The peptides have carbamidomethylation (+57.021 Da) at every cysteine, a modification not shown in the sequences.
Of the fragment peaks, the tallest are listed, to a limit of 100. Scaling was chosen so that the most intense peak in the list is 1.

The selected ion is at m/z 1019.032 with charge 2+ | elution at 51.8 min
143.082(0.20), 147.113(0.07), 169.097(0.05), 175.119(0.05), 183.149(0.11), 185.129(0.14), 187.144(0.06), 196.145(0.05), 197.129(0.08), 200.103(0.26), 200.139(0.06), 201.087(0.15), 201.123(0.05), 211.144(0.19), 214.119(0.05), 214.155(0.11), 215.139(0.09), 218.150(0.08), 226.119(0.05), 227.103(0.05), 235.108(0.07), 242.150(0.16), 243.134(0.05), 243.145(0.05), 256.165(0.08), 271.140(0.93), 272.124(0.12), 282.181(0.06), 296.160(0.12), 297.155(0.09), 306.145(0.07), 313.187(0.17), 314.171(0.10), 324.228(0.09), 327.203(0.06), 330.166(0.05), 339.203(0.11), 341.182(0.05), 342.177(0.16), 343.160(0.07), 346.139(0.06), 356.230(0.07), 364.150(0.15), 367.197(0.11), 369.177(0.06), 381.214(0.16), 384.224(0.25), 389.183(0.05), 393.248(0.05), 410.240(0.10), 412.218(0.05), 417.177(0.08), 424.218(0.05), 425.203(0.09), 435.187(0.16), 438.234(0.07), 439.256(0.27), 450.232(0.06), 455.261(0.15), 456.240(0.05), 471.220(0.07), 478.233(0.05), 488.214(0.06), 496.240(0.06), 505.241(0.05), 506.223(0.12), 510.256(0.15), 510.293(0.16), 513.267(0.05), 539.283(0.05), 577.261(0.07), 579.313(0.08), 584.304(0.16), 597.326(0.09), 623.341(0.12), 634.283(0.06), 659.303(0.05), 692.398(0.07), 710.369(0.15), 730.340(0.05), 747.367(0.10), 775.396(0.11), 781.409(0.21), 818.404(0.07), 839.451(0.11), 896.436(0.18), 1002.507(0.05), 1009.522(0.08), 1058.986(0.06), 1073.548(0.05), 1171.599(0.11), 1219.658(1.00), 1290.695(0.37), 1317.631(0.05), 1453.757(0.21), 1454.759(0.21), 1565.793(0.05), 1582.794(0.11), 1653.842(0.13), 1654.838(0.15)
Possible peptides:
1. AAQIAEYAPLIDASIEYAK: 99%
Monoisotopic mass: 2036.0466 Da; Cleavages seen: 16 of 18; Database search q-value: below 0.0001; Taxon: Aliivibrio salmonicida; Precursor neutral mass: 2036.049 Da; Residues whose order the peaks leave open: P9-L10
What each peak is:
| m/z | ion |
|---|---|
| 143.08 | b2 |
| 147.11 | y1 |
| 169.10 | int. AP |
| 183.15 | int. PL-CO |
| 185.13 | int. IA |
| 200.10 | int. AQ |
| 200.14 | y2-H2O |
| 201.09 | int. AE |
| 201.12 | y2-NH3 |
| 211.14 | int. PL |
| 214.16 | int. QI-CO |
| 215.14 | int. IE-CO |
| 218.15 | y2 |
| 235.11 | int. YA |
| 242.15 | int. QI |
| 243.13 | int. IE |
| 243.15 | a3 |
| 271.14 | b3 |
| 282.18 | int. APL |
| 296.16 | int. IAE-H2O |
| 313.19 | int. AQI |
| 314.17 | int. IAE |
| 324.23 | int. PLI |
| 330.17 | int. SIE |
| 346.14 | int. AEY-H2O |
| 356.23 | a4 |
| 364.15 | int. AEY |
| 367.20 | b4-NH3 |
| 381.21 | y3 |
| 384.22 | b4 |
| 435.19 | int. AEYA |
| 438.23 | b5-NH3 |
| 439.26 | int. PLID |
| 455.26 | b5 |
| 510.26 | y4 |
| 510.29 | int. PLIDA |
| 584.30 | b6 |
| 597.33 | int. PLIDAS |
| 623.34 | y5 |
| 710.37 | y6 |
| 730.34 | b7-NH3 |
| 747.37 | b7 |
| 781.41 | y7 |
| 818.40 | b8 |
| 896.44 | y8 |
| 1009.52 | y9 |
| 1219.66 | y11 |
| 1290.70 | y12 |
| 1453.76 | y13 |
| 1454.76 | y13 isotope |
| 1582.79 | y14 |
| 1653.84 | y15 |
| 1654.84 | y15 isotope |

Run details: Taxonomy: Aliivibrio salmonicida LFI1238. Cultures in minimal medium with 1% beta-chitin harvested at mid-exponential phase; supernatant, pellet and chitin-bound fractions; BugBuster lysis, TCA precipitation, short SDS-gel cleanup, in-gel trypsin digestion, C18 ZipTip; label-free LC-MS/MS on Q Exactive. Recorded for this sample: strain: LFI1238; medium: minimal medium with 1% beta-chitin as sole carbon source; time: mid-exponential phase. Enzyme: trypsin. Mass spectrometer: Q Exactive. Fragmentation method: HCD.